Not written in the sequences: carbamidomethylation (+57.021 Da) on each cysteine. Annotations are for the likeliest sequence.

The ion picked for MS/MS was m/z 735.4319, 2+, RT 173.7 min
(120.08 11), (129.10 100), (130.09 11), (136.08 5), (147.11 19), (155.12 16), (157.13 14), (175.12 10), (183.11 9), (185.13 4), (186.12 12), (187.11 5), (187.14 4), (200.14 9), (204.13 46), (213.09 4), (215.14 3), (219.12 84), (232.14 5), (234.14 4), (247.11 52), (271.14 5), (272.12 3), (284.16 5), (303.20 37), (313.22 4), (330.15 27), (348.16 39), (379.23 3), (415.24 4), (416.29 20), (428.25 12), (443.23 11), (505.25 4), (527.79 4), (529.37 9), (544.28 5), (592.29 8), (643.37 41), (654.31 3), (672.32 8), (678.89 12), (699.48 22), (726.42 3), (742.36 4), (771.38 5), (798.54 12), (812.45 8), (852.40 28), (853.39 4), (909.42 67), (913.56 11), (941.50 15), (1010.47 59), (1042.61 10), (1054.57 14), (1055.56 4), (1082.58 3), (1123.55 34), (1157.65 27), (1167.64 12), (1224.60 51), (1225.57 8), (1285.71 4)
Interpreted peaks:
  129.10 y1-18
  204.13 y2
  643.37 y12(2+)
  303.20 y3
  1157.65 y11
  699.48 y7
  416.29 y4
  147.11 y1
  941.50 b9
  1054.57 b10
  157.13 a2
  798.54 y8
  678.89 y13(2+)
  1167.64 b11
  186.12 y2-18
  428.25 b4
  913.56 y9
  130.09 y1-17
  1042.61 y10
  529.37 y5
  672.32 b6
  187.11 y2-17
  771.38 b7
  185.13 b2
  527.79 b10(2+)
  313.22 b3
  272.12 internal DVG
  654.31 b6-18
  726.42 prec-18(2+)
Top candidate: LAKDEDVGLIIVGK
ID confidence: high, 99%
Modified residues: none; Formula: C66H116N16O21; Monoisotopic mass: 1468.8501 Da; Mass error: -0.6 ppm; Intensity explained: 45%; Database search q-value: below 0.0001; From protein: Electron transfer flavoprotein subunit beta (TRIADDRAFT_37485, B3RU85); Residues: 110-123; Measured neutral mass: 1468.849 Da
Apparently also in the isolation window: M(ox)VTLTGPYSCIGR, 2+, precursor 735.86. Ions: y1 175.12, y2 232.14, b2 247.11, b3 348.16, y4 505.25, y5 592.29, y7 852.40, y8 909.42, y9 1010.47, y10 1123.55, y11 1224.60

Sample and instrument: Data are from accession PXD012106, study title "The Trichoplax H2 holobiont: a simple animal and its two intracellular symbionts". Species: Trichoplax sp. H2. Experimental condition: material: whole animals. Proteolytic enzyme: trypsin. For these measurements the instrument was Q Exactive and fragmentation was done by HCD.